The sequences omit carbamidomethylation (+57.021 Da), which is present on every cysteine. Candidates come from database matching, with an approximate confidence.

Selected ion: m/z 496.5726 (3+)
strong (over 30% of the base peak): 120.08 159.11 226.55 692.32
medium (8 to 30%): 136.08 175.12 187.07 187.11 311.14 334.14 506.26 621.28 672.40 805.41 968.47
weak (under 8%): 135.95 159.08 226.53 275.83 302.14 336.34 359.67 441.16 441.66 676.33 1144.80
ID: SVDAFYIADGHHR
P(correct): 99%
Mods: none; Elemental formula: C66H94N20O20; Calculated mass: 1486.6953 Da; Precursor error: +0.4 ppm; Matched intensity: 71%; Bond coverage: 8 of 12; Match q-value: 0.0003; From protein: Uncharacterized conserved protein, DUF1015 family (SAMN02745226_00796, A0A1M7SDN8); Species: Fervidobacterium gondwanense; Precursor neutral mass: 1486.696 Da; Residues the ladder does not order: S1-V2, A4-F5, G10-H12
Assigned peaks: 175.12: y(1), 506.26: y(4), 621.28: y(5), 692.32: y(6), 805.41: y(7), 968.47: y(8), 187.11: b(2), 302.14: b(3), 159.11: a(2), 159.08: DA-CO internal, 187.07: DA internal, 311.14: FY internal, 334.14: DAF internal, 120.08: imm F, 136.08: imm Y

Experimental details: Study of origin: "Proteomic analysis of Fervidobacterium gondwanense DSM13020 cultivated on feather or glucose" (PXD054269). Material from Fervidobacterium gondwanense DSM 13020 was analysed. Sample details: strain: DSM 13020; genome: CP126501. The proteins had been digested by trypsin. Note that the instrument was Orbitrap Exploris 480.